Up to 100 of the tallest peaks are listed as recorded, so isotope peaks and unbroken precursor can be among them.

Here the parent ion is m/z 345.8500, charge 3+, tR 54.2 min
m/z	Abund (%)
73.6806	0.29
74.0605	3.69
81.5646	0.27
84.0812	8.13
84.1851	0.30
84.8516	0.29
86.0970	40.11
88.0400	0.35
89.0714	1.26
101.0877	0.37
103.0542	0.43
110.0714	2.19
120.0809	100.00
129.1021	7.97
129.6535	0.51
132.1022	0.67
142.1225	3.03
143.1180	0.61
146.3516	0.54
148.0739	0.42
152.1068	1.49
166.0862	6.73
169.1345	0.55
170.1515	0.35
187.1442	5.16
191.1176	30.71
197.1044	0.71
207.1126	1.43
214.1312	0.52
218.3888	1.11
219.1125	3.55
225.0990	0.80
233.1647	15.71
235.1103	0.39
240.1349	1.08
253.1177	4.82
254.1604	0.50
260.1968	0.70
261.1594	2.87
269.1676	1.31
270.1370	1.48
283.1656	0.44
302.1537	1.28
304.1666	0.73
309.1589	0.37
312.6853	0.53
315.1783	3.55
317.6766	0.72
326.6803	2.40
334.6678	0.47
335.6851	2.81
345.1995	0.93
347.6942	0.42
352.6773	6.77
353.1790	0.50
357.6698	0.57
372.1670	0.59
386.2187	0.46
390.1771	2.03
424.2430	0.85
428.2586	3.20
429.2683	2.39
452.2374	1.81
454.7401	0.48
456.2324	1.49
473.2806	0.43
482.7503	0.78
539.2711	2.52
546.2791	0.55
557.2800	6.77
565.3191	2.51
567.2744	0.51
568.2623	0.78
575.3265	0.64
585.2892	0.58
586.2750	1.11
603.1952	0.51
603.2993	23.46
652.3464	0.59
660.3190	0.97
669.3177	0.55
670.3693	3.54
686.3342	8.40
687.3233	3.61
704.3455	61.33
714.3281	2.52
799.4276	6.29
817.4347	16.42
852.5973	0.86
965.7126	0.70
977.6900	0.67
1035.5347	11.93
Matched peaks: {"74.0605": "imm. T", "86.0970": "imm. L/I", "110.0714": "imm. H", "120.0809": "imm. F", "148.0739": "y1-H2O", "166.0862": "y1", "191.1176": "a2", "197.1044": "HS-CO internal", "214.1312": "GR internal", "219.1125": "b2", "225.0990": "HS internal", "233.1647": "FL-CO internal", "235.1103": "y2-H2O", "253.1177": "y2", "261.1594": "FL internal", "302.1537": "y5^2", "315.1783": "TGR internal", "352.6773": "y6^2", "353.1790": "y6^2+i", "372.1670": "y3-H2O", "390.1771": "y3", "428.2586": "LTGR internal", "452.2374": "TGRH internal", "482.7503": "y8^2", "546.2791": "y4", "585.2892": "y5-H2O", "586.2750": "y5-NH3", "603.2993": "y5", "686.3342": "y6-H2O", "687.3233": "y6-NH3", "704.3455": "y6", "799.4276": "y7-H2O", "817.4347": "y7", "1035.5347": "p"}
Putative IDs:
1. AFLTGRHSF [99%]
Mods: none | Monoisotopic mass: 1034.5298 Da | Precursor error: -1.5 ppm | Intensity explained: 82% | Backbone bonds with an ion: 8 of 8 | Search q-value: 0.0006 | Source protein: Arylsulfatase D (ARSD, P51689) | Protein positions: 95-103 | Protein's organism: Homo sapiens

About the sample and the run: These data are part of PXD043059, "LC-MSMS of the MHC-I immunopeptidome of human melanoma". Taxon: Homo sapiens. Experimental condition: extract: MHC class I immunoprecipitated peptides. The experiment did not involve protease digestion of the sample. Spectra from orbitrap.